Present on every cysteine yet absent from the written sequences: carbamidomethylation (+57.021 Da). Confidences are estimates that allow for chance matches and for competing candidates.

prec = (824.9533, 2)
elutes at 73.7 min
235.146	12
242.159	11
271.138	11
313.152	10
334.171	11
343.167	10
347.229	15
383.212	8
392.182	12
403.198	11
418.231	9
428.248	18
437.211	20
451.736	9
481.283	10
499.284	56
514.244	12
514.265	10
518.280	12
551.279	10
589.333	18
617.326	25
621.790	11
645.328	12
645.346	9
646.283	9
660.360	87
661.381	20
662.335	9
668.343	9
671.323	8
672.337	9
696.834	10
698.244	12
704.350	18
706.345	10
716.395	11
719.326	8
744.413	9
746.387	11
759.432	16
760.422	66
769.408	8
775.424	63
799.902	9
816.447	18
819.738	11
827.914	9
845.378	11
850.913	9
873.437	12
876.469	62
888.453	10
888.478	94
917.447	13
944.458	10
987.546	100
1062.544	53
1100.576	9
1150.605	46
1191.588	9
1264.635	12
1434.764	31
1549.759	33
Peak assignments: 347.229 y3 +LSK | 589.333 y5 +NQ | 660.360 y6 +A | 759.432 y7 +V | 888.478 y8 +E | 987.546 y9 +V | 1150.605 y10 +Y | 668.343 y12^2+ +NA | 1434.764 y13 +V | 428.248 b4 | 499.284 b5 +A | 481.283 b5-H2O | 645.328 b6-NH3 | 873.437 b8-NH3 | 816.447 precursor-NH3^2+ | 392.182 internal-YVE
Proposed peptide: TLVNAYVEVANQLSK - 0.99
Mods: none
Molecular formula: C73H121N19O24
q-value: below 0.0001
Protein match: RND efflux system, outer membrane lipoprotein, NodT family (Fjoh_4409, A5FBL1)
Protein positions: 388-402
Organism: Flavobacterium johnsoniae
Neutral mass: 1647.892 Da
Residues whose order the peaks leave open: T1-L2, N11-Q12, L13-K15

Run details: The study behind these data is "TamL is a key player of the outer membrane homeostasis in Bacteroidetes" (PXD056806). Material from Flavobacterium johnsoniae was analysed. Experimental condition: medium: CYE medium. The digestion used trypsin. Recorded on timsTOF Pro.